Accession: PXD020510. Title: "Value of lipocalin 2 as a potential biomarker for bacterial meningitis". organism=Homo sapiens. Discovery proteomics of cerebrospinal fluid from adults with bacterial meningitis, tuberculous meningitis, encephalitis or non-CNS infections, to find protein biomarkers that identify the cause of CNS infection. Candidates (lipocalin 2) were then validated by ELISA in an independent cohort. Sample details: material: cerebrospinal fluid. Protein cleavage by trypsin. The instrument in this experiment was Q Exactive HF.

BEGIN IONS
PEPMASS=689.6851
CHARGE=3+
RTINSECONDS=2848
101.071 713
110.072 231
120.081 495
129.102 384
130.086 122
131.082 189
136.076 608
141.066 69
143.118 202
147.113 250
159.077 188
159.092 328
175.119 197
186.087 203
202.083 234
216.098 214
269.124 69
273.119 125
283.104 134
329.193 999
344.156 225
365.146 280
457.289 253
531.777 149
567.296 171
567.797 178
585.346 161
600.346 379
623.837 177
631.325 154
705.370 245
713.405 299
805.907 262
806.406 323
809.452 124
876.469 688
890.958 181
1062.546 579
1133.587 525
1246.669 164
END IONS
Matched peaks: no assignments
Call: unassigned